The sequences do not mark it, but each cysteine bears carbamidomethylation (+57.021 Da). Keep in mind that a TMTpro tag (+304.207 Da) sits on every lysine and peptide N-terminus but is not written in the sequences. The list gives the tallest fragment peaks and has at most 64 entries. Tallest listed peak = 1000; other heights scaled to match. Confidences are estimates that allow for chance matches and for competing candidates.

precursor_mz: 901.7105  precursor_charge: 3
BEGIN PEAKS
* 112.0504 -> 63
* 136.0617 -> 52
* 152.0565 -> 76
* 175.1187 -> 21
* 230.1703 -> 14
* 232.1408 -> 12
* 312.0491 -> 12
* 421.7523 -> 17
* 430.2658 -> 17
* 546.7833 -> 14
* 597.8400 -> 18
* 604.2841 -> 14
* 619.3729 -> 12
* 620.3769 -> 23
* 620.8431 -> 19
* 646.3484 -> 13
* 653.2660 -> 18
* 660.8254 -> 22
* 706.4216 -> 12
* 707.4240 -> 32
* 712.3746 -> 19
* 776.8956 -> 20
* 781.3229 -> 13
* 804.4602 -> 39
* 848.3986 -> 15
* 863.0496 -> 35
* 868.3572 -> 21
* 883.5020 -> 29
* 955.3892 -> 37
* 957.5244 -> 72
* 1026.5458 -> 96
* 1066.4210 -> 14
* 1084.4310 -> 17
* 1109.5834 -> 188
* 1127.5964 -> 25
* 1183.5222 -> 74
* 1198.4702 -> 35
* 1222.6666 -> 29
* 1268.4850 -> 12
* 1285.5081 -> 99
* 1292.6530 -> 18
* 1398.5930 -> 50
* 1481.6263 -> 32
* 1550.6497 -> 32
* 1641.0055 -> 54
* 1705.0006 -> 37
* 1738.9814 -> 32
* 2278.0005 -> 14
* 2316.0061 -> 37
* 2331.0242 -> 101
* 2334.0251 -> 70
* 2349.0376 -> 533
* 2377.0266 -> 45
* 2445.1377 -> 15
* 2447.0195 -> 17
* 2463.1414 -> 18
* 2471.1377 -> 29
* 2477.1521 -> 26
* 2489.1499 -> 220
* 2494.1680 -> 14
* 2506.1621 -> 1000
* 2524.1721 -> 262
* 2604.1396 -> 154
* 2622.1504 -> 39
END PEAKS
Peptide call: MLHRDS[+79.9663]T[+79.9663]ISNESSQSCSSGR - 90%
PTMs: phosphorylation on S6 and phosphorylation on T7 | Elemental formula: C93[13C]7H170N32[15N]2O45P2S2 | Monoisotopic mass: 2702.1152 Da | Cleavages seen: 12 of 19 | Observed mass: 2702.110 Da | Stretches of unproven order: M1-R4, S6-T7, S15-S18
Peak identities: y12 = 1285.5081; b6-H3PO4 = 1026.5458; b5 = 957.5244; y13 = 1398.5930; y9 = 955.3892; y11 = 1198.4702; y14-H3PO4 = 1481.6263; b8-H3PO4^2 = 660.8254; y8 = 868.3572; y1 = 175.1187; y6 = 653.2660; y10 = 1084.4310; b4^2 = 421.7523; b7-H3PO4^2 = 604.2841; y10-H2O = 1066.4210; y7 = 781.3229; y12-NH3 = 1268.4850; y2 = 232.1408

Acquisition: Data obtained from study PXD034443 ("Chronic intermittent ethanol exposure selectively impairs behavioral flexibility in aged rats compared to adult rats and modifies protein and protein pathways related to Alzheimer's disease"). The sample was taken from Rattus norvegicus. Sample details: material: hippocampus; time: young adult (8 weeks old at start); extract: phosphopeptide enrichment; tmt mix: ethanol gavage and water gavage rats; fraction: 10. Cleavage enzyme: trypsin. Recorded on Q Exactive HF.